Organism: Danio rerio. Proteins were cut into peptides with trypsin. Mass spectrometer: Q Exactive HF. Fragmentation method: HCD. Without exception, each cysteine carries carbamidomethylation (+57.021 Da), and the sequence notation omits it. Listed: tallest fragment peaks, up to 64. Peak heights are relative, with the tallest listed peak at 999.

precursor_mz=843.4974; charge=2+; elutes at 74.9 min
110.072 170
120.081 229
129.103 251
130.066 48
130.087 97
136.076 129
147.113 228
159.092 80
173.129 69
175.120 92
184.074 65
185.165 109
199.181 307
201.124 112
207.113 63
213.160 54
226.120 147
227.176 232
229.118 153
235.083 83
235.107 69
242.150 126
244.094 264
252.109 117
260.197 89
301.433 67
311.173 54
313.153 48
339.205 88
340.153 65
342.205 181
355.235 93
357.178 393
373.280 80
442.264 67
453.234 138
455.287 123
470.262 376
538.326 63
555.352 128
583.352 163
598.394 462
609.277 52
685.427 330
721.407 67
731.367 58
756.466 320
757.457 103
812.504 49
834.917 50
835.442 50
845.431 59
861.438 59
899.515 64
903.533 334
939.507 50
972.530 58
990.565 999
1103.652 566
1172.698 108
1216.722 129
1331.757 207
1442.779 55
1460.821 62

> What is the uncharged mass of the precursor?
Take the m/z, subtract 1.00728, multiply what remains by 2, and you get 1684.980 Da.

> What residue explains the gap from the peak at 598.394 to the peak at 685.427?
The residue matching the gap of 87.033 is serine (S), residue mass 87.032.

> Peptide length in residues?
15 residues.

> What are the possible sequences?
LLQDLLSFASPQLLK (99%)

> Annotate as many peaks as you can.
[(147.113, "y1"), (260.197, "y2"), (373.280, "y3"), (598.394, "y5"), (685.427, "y6"), (756.466, "y7"), (903.533, "y8"), (990.565, "y9"), (1103.652, "y10"), (1331.757, "y12"), (227.176, "b2"), (355.235, "b3"), (470.262, "b4"), (583.352, "b5"), (129.103, "y1-H2O"), (130.087, "y1-NH3"), (721.407, "y13-H2O++"), (453.234, "b4-NH3"), (199.181, "a2"), (442.264, "a4"), (555.352, "a5"), (173.129, "int LS-CO"), (201.124, "int LS"), (207.113, "int SF-CO"), (226.120, "int PQ"), (229.118, "int DL"), (235.107, "int SF"), (242.150, "int LQ"), (244.094, "int QD"), (313.153, "int SPQ"), (339.205, "int PQL"), (342.205, "int DLL"), (357.178, "int LQD"), (120.081, "Imm-F")]